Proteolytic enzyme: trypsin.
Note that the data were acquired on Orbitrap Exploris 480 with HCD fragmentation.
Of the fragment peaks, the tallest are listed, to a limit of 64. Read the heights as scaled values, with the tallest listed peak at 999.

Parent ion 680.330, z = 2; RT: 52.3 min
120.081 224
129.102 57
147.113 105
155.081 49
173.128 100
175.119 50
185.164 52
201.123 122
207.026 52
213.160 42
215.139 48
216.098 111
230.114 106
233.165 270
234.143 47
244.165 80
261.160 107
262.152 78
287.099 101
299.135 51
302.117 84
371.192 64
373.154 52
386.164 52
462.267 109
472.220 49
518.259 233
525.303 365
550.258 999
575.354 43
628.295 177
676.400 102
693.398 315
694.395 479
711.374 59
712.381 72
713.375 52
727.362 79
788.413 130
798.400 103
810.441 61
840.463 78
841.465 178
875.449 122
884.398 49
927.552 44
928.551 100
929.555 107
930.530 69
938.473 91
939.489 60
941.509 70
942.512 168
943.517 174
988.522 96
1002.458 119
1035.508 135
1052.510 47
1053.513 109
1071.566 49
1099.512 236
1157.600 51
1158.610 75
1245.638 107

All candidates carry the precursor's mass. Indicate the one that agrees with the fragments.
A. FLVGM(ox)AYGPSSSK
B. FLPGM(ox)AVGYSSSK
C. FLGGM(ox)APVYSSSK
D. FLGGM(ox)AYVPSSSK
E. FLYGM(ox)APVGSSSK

FLPGM(ox)AVGYSSSK, option B. Matched b and y fragment ions: 7 for A, 9 for B, 5 for C, 5 for D and 5 for E.

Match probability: 0.90
Assigned peaks: y1 147.11 | y2 234.14 | y6 628.30 | y7 727.36 | y8 798.40 | y10 1002.46 | y11 1099.51 | y11 2+ 550.26 | b2 261.16 | y1-H2O 129.10 | y11-CH4SO 1035.51 | y11-CH4SO 2+ 518.26 | a2 233.17 | int(PGM(ox)) 302.12 | int(PGM(ox)A) 373.15 | int(PGM(ox)AV) 472.22 | immonium F 120.08
Another precursor seems to contribute: GC(mmts)VDNM(ox)TLTVSR, 2+, precursor 679.30. Ions: y1 175.12 | b2 207.03 | y2 262.15 | y4 462.27 | y5 575.35 | y6 676.40 | y9 1052.51